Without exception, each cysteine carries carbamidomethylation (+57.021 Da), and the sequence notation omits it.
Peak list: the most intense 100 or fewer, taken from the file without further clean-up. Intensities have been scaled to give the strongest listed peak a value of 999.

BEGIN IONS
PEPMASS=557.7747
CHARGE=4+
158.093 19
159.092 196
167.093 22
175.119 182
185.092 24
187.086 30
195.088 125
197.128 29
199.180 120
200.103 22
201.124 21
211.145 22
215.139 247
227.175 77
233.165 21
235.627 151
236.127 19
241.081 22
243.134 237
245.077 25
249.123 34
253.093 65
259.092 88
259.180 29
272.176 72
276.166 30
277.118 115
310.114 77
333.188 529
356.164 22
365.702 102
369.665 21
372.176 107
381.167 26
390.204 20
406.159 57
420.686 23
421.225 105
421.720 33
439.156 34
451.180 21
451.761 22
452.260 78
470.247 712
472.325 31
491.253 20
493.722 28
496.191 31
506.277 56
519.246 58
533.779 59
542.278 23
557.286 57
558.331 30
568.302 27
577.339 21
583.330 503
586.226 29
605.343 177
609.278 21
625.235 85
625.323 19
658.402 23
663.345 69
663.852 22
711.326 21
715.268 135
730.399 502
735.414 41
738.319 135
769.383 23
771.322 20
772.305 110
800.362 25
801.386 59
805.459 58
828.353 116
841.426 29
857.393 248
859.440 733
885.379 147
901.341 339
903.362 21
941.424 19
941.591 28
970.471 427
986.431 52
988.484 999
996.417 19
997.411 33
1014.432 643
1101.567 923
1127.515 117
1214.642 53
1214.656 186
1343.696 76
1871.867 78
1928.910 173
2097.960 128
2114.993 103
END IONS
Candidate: IWGHDEFEILEEFLHGTR - 0.99
PTMs: none | Chemical formula: C103H146N26O30 | Calculated monoisotopic mass: 2227.0698 Da | Mass error: -0.1 ppm | Bonds covered: 15 of 17 | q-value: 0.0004 | Source protein: Serpin domain-containing protein (NEMVEDRAFT_v1g230428, A7SKW8) | Position in protein: 95-112 | Taxon: Nematostella vectensis | Observed mass: 2227.070 Da
Ion assignments: 175.119 -> y1 | 276.166 -> y2 | 333.188 -> y3 | 470.247 -> y4 | 235.627 -> y4(2+) | 583.330 -> y5 | 730.399 -> y6 | 365.702 -> y6(2+) | 859.440 -> y7 | 988.484 -> y8 | 1101.567 -> y9 | 1214.656 -> y10 | 1343.696 -> y11 | 1928.910 -> y16 | 2114.993 -> y17 | 609.278 -> b5 | 738.319 -> b6 | 369.665 -> b6(2+) | 1014.432 -> b8 | 1127.515 -> b9 | 158.093 -> y1-NH3 | 841.426 -> y7-H2O | 970.471 -> y8-H2O | 542.278 -> y9-H2O(2+) | 663.345 -> y11-H2O(2+) | 2097.960 -> y17-NH3 | 996.417 -> b8-H2O | 272.176 -> a2 | 986.431 -> a8 | 167.093 -> internal GH-CO | 195.088 -> internal GH | 199.180 -> internal IL-CO | 215.139 -> internal EI-CO | 227.175 -> internal IL | 241.081 -> internal EE-H2O | 243.134 -> internal EI | 245.077 -> internal DE | 249.123 -> internal EF-CO | 253.093 -> internal HD | 259.092 -> internal EE | 277.118 -> internal EF | 310.114 -> internal GHD | 372.176 -> internal LEE | 381.167 -> internal WGH | 390.204 -> internal FEI | 406.159 -> internal EFE | 439.156 -> internal GHDE | 496.191 -> internal WGHD | 519.246 -> internal EFEI | 159.092 -> immonium W | 236.127 -> y4(2+) 13C | 663.852 -> y11-H2O(2+) 13C

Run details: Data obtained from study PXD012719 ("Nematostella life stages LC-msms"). Origin (species): Nematostella vectensis. Cleaved with trypsin. Analysis was carried out on Q Exactive. These are deconvoluted peaks, so an ion of higher charge, the precursor included, can appear at its 1+ m/z.